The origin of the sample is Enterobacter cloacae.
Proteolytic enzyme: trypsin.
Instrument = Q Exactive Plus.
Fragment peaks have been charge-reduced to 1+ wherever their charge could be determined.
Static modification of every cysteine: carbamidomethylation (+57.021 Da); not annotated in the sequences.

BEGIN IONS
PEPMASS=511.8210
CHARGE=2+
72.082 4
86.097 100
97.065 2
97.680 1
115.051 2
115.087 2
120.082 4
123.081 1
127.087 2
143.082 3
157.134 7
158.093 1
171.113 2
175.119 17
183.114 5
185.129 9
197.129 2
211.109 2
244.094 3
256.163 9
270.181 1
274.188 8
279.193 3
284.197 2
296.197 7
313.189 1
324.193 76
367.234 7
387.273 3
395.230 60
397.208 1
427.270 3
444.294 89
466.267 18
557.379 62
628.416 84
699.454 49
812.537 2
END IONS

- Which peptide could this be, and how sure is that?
  (-17.03)-QVLAAIGLVR - 99%

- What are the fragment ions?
  72.08 imm. V, 86.10 imm. L/I, 115.09 int. AA-CO, 143.08 int. AA, 157.13 int. LA-CO, 158.09 y1-NH3+, 171.11 int. IG, 175.12 y1+, 183.11 a2+, 185.13 int. LA, 211.11 b2+, 270.18 int. GLV, 274.19 y2+, 279.19 y5++, 284.20 int. VLA, 296.20 a3+, 313.19 int. AAIG, 324.19 b3+, 367.23 a4+, 387.27 y3+, 395.23 b4+, 427.27 y4-NH3+, 444.29 y4+, 466.27 b5+, 557.38 y5+, 628.42 y6+, 699.45 y7+, 812.54 y8+

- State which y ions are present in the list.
  y1, y2, y3, y4, y5, y6, y7 and y8.

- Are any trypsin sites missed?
  Zero missed sites.

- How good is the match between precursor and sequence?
  Compared with the calculated m/z (511.8215), the error amounts to -0.9 ppm.

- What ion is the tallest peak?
  m/z 86.097 is identified as imm. L/I, representing the immonium ion of leucine or isoleucine.